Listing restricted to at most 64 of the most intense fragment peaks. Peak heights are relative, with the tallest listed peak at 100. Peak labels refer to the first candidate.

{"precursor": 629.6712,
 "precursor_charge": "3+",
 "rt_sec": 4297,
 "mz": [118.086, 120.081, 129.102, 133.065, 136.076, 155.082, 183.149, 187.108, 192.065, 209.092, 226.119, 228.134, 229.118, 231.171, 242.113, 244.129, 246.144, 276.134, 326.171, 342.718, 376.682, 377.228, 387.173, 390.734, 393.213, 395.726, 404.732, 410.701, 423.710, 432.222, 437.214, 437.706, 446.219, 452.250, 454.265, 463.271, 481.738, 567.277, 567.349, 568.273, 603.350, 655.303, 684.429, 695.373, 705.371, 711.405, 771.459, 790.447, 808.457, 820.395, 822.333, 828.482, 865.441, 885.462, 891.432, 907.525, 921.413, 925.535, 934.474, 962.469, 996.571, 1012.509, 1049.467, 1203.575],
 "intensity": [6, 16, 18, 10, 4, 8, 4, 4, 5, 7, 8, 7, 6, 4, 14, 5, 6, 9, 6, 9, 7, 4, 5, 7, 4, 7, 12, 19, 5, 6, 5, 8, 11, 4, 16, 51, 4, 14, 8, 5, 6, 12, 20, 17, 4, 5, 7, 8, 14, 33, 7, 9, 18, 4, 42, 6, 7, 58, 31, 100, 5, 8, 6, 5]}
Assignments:
- y1 +V, 118.086
- y2 +L, 231.171
- y6, 684.429
- y6(2+), 342.718
- y7 +S, 771.459
- y8 +G, 828.482
- y9 +P, 925.535
- y9(2+), 463.271
- y10 +A, 996.571
- b6, 705.371
- b7 +D, 820.395
- b7(2+), 410.701
- b8 +A, 891.432
- b8(2+), 446.219
- b9 +A, 962.469
- b9(2+), 481.738
- b12 +PGS, 1203.575
- b17(2+), 885.462
- y7-18(2+), 377.228
- y9-18, 907.525
- y9-18(2+), 454.265
- b8-18(2+), 437.214
- b8-17(2+), 437.706
- a9, 934.474
- internal PG, 155.082
- internal VS, 187.108
- internal APG, 226.119
- internal LD, 229.118
- internal PGS, 242.113
- internal DK, 244.129
- internal PLD, 326.171
- internal PGSPL, 452.250
- internal PGSPLD, 567.277
- internal PLDKL, 567.349
- imm F, 120.081
Peptide candidates:
1) SFRVSQDAAPGSPLDKLV - 0.99
Modified residues: none; Elemental formula: C83H135N23O27; Theoretical neutral mass: 1885.9898 Da; Cleavages seen: 9 of 17; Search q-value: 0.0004; Measured neutral mass: 1885.992 Da; Residues whose order the peaks leave open: S1-Q6, P13-K16
Apparently also in the isolation window: NKDPEAPIFQV (2+), giving y2 246.144, y3 393.213, y5 603.350, b6 655.303, b8 865.441, b9 1012.509

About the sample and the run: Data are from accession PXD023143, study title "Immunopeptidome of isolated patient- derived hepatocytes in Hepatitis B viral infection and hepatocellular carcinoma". The sample comes from Homo sapiens. Sample conditions: extract: HLA-I bound peptides (immunoprecipitation). Take into account that no protease digestion was applied to these peptides. Recorded with HCD fragmentation (instrument: Orbitrap Fusion Lumos).